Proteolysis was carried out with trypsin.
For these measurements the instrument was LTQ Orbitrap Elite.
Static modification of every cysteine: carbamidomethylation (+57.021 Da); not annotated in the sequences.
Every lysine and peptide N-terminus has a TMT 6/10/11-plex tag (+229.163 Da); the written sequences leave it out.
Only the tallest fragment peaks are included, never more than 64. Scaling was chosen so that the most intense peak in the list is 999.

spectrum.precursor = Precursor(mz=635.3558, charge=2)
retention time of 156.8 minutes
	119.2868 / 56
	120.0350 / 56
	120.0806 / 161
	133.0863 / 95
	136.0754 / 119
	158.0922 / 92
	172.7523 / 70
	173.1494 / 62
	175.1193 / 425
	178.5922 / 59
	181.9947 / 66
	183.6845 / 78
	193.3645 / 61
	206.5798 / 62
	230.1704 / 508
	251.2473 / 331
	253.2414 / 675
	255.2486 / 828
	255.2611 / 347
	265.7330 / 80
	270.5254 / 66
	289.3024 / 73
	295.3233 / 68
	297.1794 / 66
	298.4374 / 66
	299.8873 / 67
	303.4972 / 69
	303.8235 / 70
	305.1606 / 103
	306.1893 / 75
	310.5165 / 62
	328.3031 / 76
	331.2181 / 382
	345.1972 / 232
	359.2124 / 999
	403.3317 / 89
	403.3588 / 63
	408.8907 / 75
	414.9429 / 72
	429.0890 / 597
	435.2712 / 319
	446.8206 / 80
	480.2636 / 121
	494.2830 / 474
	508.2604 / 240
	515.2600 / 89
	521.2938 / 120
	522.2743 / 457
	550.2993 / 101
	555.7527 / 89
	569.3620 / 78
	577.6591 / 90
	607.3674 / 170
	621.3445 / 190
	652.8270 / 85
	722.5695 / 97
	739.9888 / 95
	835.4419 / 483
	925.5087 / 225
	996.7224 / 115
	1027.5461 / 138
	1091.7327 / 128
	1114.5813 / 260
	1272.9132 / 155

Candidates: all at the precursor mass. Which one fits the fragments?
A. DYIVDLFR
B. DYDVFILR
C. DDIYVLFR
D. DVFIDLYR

A, i.e. DYIVDLFR.

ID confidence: confident
Peak identities:
120.0806 → Imm-F
136.0754 → Imm-Y
158.0922 → y1-NH3
175.1193 → y1
230.1704 → cleaved tag
305.1606 → y2-NH3
345.1972 → b1
435.2712 → y3
480.2636 → a2
508.2604 → b2
550.2993 → y4
621.3445 → b3
835.4419 → b5
925.5087 → y7